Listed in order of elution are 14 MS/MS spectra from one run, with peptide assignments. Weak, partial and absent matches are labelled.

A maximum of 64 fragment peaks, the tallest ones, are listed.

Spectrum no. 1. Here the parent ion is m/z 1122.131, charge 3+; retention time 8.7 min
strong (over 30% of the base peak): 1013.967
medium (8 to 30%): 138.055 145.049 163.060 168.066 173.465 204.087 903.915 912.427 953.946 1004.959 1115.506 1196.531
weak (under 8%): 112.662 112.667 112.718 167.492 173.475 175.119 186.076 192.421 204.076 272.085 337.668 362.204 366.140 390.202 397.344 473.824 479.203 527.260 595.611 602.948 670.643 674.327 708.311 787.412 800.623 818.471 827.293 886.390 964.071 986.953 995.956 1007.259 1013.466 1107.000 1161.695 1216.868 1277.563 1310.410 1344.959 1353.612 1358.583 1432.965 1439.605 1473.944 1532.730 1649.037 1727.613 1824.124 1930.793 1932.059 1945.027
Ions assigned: 138.055: ox HexNAc fragment | 168.066: ox HexNAc-2H2O | 175.119: y(1)+ | 186.076: ox HexNAc-H2O | 204.087: ox HexNAc | 337.668: b(3)++ | 362.204: a(1)+ | 366.140: ox HexHexNAc | 390.202: b(1)+ | 479.203: y(4)+ | 527.260: b(2)+ | 674.327: b(3)+ | 708.311: y(6)+ | 787.412: b(4)+ | 912.427: Y0++ | 1013.967: Y1++ | 1115.506: Y2++ | 1196.531: Y3++ | 1277.563: Y4++ | 1358.583: Y5++
Peptide: [TMT6plex]-C[Carbamidomethyl]HFLSN[Glycan:HexNAc2Hex7]QTQGSC[Carbamidomethyl]R
Assignment confidence: 90%
PTMs: a TMT 6/10/11-plex tag on the N-terminus, carbamidomethylation on C1, an N-glycan of composition HexNAc2Hex7 on N6 and carbamidomethylation on C12

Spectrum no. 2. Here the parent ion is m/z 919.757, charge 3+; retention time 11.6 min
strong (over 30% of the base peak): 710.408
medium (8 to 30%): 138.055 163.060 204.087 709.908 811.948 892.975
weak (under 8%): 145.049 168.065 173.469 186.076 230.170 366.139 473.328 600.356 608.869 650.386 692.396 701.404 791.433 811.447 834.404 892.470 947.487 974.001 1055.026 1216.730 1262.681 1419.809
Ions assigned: none
Peptide: unassigned

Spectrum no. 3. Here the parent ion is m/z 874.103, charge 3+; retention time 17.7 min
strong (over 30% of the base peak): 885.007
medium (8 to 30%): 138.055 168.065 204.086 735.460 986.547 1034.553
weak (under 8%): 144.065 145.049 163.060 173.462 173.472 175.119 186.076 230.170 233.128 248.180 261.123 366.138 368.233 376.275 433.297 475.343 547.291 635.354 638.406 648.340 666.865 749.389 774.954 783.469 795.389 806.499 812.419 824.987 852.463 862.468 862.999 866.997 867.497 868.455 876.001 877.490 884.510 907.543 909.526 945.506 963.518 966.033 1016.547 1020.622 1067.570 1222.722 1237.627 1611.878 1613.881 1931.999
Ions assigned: 138.055: ox HexNAc fragment | 144.065: ox HexNAc fragment | 168.065: ox HexNAc-2H2O | 186.076: ox HexNAc-H2O | 204.086: ox HexNAc | 230.170: tag ion | 233.128: internal-PY-CO | 261.123: internal-PY | 366.138: ox HexHexNAc | 368.233: y(4)++ | 376.275: y(1)+ | 475.343: y(2)+ | 638.406: y(3)+ | 735.460: y(4)+ | 783.469: Y0++ | 806.499: y(5)+ | 885.007: Y1++ | 907.543: y(6)+ | 986.547: Y2++ | 1020.622: y(7)+ | 1067.570: Y3++ | 1222.722: y(9)+
Peptide: [TMT6plex]-N[Glycan:HexNAc2Hex4]TTLTAPYVK[TMT6plex]
Assignment confidence: 90%
PTMs: a TMT 6/10/11-plex tag on the N-terminus, an N-glycan of composition HexNAc2Hex4 on N1 and a TMT 6/10/11-plex tag on K10 | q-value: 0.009

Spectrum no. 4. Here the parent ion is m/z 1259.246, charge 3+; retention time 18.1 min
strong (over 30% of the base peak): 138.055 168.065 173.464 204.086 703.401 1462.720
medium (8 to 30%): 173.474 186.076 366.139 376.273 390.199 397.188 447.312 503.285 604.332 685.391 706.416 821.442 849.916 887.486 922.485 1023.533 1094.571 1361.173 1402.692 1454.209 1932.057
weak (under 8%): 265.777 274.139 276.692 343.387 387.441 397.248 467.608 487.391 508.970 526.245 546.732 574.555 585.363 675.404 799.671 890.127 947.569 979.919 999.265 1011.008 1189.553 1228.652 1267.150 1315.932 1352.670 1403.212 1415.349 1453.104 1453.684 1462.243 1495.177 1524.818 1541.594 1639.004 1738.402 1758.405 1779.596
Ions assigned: 138.055: ox HexNAc fragment | 168.065: ox HexNAc-2H2O | 186.076: ox HexNAc-H2O | 204.086: ox HexNAc | 274.139: internal-ATT | 366.139: ox HexHexNAc | 376.273: y(1)+ | 390.199: b(1)+ | 447.312: y(2)+ | 503.285: b(2)+ | 604.332: b(3)+ | 675.404: a(4)+ | 685.391: b(4)-H2O+ | 703.401: b(4)+ | 706.416: y(4)+ | 821.442: y(5)+ | 887.486: b(6)+ | 922.485: y(6)+ | 1023.533: y(7)+ | 1094.571: y(8)+ | 1361.173: Y0++ | 1462.720: Y1++
Peptide: [TMT6plex]-C[Carbamidomethyl]ITVPSPNESQANATTDC[Carbamidomethyl]VAK[TMT6plex] + an N-glycan of composition HexNAc2Hex4 (+1054.370 Da) (site open)
Assignment confidence: 90%

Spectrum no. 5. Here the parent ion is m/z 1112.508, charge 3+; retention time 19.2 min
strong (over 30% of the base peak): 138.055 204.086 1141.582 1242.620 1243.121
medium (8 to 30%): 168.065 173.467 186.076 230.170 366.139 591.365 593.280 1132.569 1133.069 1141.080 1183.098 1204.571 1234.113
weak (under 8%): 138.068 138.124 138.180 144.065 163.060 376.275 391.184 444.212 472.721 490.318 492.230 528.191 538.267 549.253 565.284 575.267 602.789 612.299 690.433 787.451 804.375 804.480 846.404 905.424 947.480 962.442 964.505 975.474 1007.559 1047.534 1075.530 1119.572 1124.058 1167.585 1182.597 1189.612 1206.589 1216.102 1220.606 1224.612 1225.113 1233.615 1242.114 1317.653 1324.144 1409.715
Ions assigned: none
Peptide: not identified

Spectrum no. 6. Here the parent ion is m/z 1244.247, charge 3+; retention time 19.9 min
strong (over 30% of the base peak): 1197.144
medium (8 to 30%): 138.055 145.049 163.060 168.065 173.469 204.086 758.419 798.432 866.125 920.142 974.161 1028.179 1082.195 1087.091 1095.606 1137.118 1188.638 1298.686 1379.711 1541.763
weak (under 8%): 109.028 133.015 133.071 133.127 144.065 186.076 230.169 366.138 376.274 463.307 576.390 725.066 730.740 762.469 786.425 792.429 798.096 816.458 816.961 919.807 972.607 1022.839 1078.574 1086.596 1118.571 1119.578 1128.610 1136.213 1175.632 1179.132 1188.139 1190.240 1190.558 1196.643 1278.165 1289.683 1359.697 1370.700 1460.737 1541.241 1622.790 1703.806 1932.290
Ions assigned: 138.055: ox HexNAc fragment | 144.065: ox HexNAc fragment | 168.065: ox HexNAc-2H2O | 186.076: ox HexNAc-H2O | 204.086: ox HexNAc | 230.169: tag ion | 366.138: ox HexHexNAc | 376.274: y(1)+ | 463.307: y(2)+ | 576.390: y(3)+ | 730.740: Y0+++ | 762.469: y(4)+ | 798.432: Y1+++ | 816.458: y(11)++ | 816.961: y(11)++ isotope | 866.125: Y2+++ | 920.142: Y3+++ | 972.607: y(6)+ | 974.161: Y4+++ | 1028.179: Y5+++ | 1095.606: Y0++ | 1197.144: Y1++ | 1298.686: Y2++ | 1379.711: Y3++ | 1460.737: Y4++ | 1541.763: Y5++
Peptide: [TMT6plex]-GN[Glycan:HexNAc2Hex7]GTPYNREPLWISK[TMT6plex]
Assignment confidence: 90%
PTMs: a TMT 6/10/11-plex tag on the N-terminus, an N-glycan of composition HexNAc2Hex7 on N2 and a TMT 6/10/11-plex tag on K15 | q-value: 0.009

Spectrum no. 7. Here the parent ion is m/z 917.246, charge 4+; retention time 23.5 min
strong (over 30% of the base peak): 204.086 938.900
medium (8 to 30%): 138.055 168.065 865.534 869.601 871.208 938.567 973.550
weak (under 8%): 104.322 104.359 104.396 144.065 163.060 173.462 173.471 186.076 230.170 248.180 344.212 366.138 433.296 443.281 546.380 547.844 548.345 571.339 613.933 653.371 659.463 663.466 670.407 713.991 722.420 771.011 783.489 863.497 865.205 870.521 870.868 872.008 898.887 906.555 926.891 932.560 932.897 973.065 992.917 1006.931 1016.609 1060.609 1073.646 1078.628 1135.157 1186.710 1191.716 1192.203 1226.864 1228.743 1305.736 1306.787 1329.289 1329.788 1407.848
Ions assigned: 138.055: ox HexNAc fragment | 144.065: ox HexNAc fragment | 168.065: ox HexNAc-2H2O | 186.076: ox HexNAc-H2O | 204.086: ox HexNAc | 230.170: tag ion | 344.212: b(1)+ | 366.138: ox HexHexNAc | 433.296: y(2)+ | 443.281: b(2)+ | 546.380: y(3)+ | 571.339: b(3)+ | 613.933: y(7)++ | 659.463: y(4)+ | 663.466: y(8)++ | 670.407: b(4)+ | 713.991: y(9)++ | 771.011: y(10)++ | 783.489: b(5)+ | 863.497: b(12)-NH3++ | 869.601: y(6)+ | 870.521: b(6)+ | 871.208: Y0+++ | 872.008: b(12)++ | 906.555: y(13)-NH3++ | 938.900: Y1+++ | 1060.609: Y3+++ | 1226.864: y(7)+ | 1407.848: Y1++
Peptide: [TMT6plex]-NVQVLSSN[Glycan:HexNAc2Hex4]NTVK[TMT6plex]PLIIGK[TMT6plex]
Assignment confidence: 90%
PTMs: a TMT 6/10/11-plex tag on the N-terminus, an N-glycan of composition HexNAc2Hex4 on N8, a TMT 6/10/11-plex tag on K12 and a TMT 6/10/11-plex tag on K18 | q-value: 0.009

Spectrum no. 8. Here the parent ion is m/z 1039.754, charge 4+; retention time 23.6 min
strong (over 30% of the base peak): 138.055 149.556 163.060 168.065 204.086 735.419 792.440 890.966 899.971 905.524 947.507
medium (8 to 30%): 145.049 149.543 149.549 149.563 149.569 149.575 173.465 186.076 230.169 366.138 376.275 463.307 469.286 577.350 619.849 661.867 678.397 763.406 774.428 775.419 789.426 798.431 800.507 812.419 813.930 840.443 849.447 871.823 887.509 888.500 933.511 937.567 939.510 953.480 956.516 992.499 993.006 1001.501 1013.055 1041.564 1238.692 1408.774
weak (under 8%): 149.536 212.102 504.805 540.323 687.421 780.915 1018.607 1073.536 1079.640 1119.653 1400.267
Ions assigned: 138.055: ox HexNAc fragment | 168.065: ox HexNAc-2H2O | 186.076: ox HexNAc-H2O | 204.086: ox HexNAc | 230.169: tag ion | 366.138: ox HexHexNAc | 376.275: y(1)+ | 463.307: y(2)+ | 469.286: b(7)++ | 504.805: b(8)++ | 540.323: b(9)++ | 577.350: y(3)+ | 661.867: b(11)++ | 678.397: y(4)+ | 687.421: b(5)+ | 735.419: y(5)+ | 774.428: y(6)-H2O+ | 775.419: y(6)-NH3+ | 789.426: b(14)-H2O++ | 792.440: y(6)+ | 798.431: b(14)++ | 800.507: b(6)+ | 871.823: Y0+++ | 887.509: y(7)-H2O+ | 888.500: y(7)-NH3+ | 905.524: y(7)+ | 937.567: b(7)+ | 939.510: Y1+++ | 1018.607: y(8)+ | 1079.640: b(9)+ | 1119.653: y(9)+ | 1408.774: Y1++
Peptide: [TMT6plex]-LSGVTIHAAN[Glycan:HexNAc2Hex7]ETATILGGTNSK[TMT6plex] isolated at M+2
Assignment confidence: 90%
PTMs: a TMT 6/10/11-plex tag on the N-terminus, an N-glycan of composition HexNAc2Hex7 on N10 and a TMT 6/10/11-plex tag on K22 | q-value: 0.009

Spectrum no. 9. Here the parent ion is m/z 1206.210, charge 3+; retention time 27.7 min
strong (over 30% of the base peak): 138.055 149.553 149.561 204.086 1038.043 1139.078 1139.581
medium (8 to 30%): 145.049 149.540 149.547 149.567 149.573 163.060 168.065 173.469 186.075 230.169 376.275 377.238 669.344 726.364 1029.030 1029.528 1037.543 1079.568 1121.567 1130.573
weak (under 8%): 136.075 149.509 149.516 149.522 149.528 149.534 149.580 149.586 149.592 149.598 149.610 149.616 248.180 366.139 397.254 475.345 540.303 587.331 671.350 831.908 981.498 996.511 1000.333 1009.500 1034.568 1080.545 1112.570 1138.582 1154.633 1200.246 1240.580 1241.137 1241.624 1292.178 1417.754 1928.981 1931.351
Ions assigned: 136.075: Y immonium | 138.055: ox HexNAc fragment | 168.065: ox HexNAc-2H2O | 186.075: ox HexNAc-H2O | 204.086: ox HexNAc | 230.169: tag ion | 366.139: ox HexHexNAc | 376.275: y(1)+ | 377.238: b(1)+ | 540.303: b(2)+ | 587.331: y(3)-NH3+ | 669.344: b(3)+ | 726.364: b(4)+ | 981.498: a(6)+ | 1009.500: b(6)+ | 1037.543: Y0++ | 1038.043: Y0++ isotope | 1139.078: Y1++ | 1139.581: Y1++ isotope
Peptide: [TMT6plex]-FYEGPWAYNLNN[Glycan:HexNAc2Hex7]K[TMT6plex] isolated at M+2
Assignment confidence: 90%
PTMs: a TMT 6/10/11-plex tag on the N-terminus, an N-glycan of composition HexNAc2Hex7 on N12 and a TMT 6/10/11-plex tag on K13 | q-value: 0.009

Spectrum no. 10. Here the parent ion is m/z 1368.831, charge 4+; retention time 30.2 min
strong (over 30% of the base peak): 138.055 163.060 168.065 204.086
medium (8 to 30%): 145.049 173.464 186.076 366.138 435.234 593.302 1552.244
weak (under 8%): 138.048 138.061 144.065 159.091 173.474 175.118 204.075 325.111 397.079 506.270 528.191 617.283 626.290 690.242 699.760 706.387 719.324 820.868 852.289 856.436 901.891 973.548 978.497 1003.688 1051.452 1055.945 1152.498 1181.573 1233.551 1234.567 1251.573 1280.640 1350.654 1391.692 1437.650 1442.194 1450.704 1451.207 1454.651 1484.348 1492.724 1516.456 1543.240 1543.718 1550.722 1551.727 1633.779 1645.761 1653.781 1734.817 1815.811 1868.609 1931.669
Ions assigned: 138.055: ox HexNAc fragment | 144.065: ox HexNAc fragment | 159.091: W immonium | 168.065: ox HexNAc-2H2O | 175.118: y(1)+ | 186.076: ox HexNAc-H2O | 204.086: ox HexNAc | 366.138: ox HexHexNAc | 435.234: y(3)+ | 506.270: y(4)+ | 528.191: ox Hex2HexNAc | 593.302: y(5)+ | 706.387: y(6)+ | 978.497: y(9)+ | 1234.567: b(8)+ | 1450.704: Y1++ | 1451.207: Y1++ isotope | 1552.244: Y2++
Peptide: [TMT6plex]-NNC[Carbamidomethyl]TETVWLWSVGTNISAPYR with an N-glycan of about 2774 Da, composition not settled, taking the precursor as the M+1 isotope peak
Assignment confidence: 90%

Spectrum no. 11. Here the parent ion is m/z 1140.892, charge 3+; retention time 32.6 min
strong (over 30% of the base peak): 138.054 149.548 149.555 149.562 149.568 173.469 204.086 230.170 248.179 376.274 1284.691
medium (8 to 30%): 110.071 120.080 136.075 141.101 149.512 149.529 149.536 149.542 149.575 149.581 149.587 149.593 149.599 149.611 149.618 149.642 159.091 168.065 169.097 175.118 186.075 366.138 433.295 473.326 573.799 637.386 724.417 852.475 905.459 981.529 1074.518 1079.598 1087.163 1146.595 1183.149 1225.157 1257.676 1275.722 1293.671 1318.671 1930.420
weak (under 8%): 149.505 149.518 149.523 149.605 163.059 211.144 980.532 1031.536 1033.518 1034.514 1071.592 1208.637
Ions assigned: 120.080: F immonium | 138.054: ox HexNAc fragment | 159.091: W immonium | 168.065: ox HexNAc-2H2O | 186.075: ox HexNAc-H2O | 204.086: ox HexNAc | 230.170: tag ion | 366.138: ox HexHexNAc | 376.274: y(1)+ | 433.295: y(2)+ | 637.386: y(4)+ | 724.417: y(5)+ | 852.475: y(6)+ | 980.532: y(7)+ | 981.529: y(7)+ isotope | 1079.598: y(8)+ | 1183.149: Y0++ | 1275.722: y(10)+ | 1284.691: Y1++
Peptide: [TMT6plex]-AN[Glycan:HexNAc2Hex4]WTQLFPVVQQSGFGK[TMT6plex] isolated at M+1
Assignment confidence: 90%
PTMs: a TMT 6/10/11-plex tag on the N-terminus, an N-glycan of composition HexNAc2Hex4 on N2 and a TMT 6/10/11-plex tag on K17 | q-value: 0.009

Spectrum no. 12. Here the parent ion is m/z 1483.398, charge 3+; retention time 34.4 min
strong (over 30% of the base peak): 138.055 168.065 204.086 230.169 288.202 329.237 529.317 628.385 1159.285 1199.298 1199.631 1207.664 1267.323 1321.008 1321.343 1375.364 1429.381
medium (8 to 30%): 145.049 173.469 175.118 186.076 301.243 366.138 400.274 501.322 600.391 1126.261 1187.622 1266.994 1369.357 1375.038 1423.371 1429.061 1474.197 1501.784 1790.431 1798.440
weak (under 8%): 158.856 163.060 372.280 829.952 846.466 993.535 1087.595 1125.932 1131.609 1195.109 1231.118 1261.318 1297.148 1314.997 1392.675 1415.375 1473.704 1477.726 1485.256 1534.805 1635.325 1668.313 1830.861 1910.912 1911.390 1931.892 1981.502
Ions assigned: 138.055: ox HexNAc fragment | 168.065: ox HexNAc-2H2O | 175.118: y(1)+ | 186.076: ox HexNAc-H2O | 204.086: ox HexNAc | 230.169: tag ion | 288.202: y(2)+ | 301.243: a(1)+ | 329.237: b(1)+ | 366.138: ox HexHexNAc | 372.280: a(2)+ | 400.274: b(2)+ | 501.322: a(3)+ | 529.317: b(3)+ | 600.391: a(4)+ | 628.385: b(4)+ | 846.466: y(8)+ | 993.535: y(9)+ | 1087.595: b(8)+ | 1131.609: Y0+++ | 1199.298: Y1+++ | 1199.631: Y1+++ isotope | 1207.664: y(11)+ | 1266.994: Y2+++ | 1267.323: Y2+++ isotope | 1321.008: Y3+++ | 1321.343: Y3+++ isotope | 1501.784: b(11)+ | 1798.440: Y1++
Peptide: [TMT6plex]-VAEVPSFQWLDRN[Glycan:HexNAc2Hex4]VTVDTLFSGTLAEIR isolated at M+1
Assignment confidence: 90%
PTMs: a TMT 6/10/11-plex tag on the N-terminus and an N-glycan of composition HexNAc2Hex4 on N13 | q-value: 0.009

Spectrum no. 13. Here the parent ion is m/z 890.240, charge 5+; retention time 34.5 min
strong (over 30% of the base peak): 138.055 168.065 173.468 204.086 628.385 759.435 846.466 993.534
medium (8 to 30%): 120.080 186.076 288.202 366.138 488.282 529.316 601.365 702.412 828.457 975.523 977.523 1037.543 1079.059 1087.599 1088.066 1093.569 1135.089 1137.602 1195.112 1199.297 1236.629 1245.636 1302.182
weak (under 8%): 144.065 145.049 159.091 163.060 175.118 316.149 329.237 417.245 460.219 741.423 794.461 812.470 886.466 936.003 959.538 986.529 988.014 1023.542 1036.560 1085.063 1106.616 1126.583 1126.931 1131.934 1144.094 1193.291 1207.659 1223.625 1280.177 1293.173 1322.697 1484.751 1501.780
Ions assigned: none
Peptide: no confident match

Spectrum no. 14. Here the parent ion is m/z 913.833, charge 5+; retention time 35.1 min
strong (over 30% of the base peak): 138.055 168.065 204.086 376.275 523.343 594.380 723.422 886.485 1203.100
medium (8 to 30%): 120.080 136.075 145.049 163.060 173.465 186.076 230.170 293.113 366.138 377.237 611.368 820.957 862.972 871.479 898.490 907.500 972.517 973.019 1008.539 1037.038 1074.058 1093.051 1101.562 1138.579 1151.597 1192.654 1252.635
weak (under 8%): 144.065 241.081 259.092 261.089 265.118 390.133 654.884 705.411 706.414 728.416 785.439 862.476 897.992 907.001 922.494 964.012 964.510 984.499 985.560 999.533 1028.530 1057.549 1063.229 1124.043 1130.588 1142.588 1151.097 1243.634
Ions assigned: none
Peptide: unknown

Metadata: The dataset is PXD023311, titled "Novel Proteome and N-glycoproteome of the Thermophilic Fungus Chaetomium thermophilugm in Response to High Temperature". The sample was taken from Thermochaetoides thermophila. The study asks how the thermophilic fungus Chaetomium thermophilum adapts to high temperature. Mycelia grown for 3 days at the minimum, optimum and maximum growth temperatures (30, 50 and 55 °C) were compared by TMT-labelled quantitative proteomics and HILIC-enriched N-glycoproteomics. Sample conditions: strain: CGMCC 3.17990; material: mycelium; medium: CCM medium; time: 3 days growth; temperature: 30, 50 and 55 °C mixed in one TMT set; fraction: 15. Cleaved with trypsin. The fragmentation method was HCD, and the measurements were made on Q Exactive Plus.